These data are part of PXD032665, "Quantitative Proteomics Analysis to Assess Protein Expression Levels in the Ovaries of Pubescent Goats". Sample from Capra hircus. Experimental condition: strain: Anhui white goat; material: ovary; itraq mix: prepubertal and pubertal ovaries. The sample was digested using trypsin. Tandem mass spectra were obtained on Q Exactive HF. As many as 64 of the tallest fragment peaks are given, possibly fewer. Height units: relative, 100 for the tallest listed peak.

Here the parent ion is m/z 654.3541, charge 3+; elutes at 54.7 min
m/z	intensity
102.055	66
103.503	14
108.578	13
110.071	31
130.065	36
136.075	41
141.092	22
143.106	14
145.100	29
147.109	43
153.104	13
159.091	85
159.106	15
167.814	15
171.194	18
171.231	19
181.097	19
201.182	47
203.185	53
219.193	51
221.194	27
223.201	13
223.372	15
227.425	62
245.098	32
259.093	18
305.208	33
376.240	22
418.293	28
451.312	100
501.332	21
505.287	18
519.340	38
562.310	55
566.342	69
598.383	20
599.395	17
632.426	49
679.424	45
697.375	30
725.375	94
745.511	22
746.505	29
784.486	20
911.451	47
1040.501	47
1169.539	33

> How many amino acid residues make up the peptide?
11 residues long.

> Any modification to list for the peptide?
The answer is yes: an iTRAQ 8-plex tag on the N-terminus and an iTRAQ 8-plex tag on K11.

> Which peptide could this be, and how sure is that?
1. [iTRAQ8plex]-AEGYWEELLDK[iTRAQ8plex] [0.99]

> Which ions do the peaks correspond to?
102.055,imm. E
136.075,imm. Y
159.091,imm. W
376.240,b1
451.312,y1
505.287,b2
562.310,b3
566.342,y2
679.424,y3
697.375,a4
725.375,b4
911.451,b5
1040.501,b6
1169.539,b7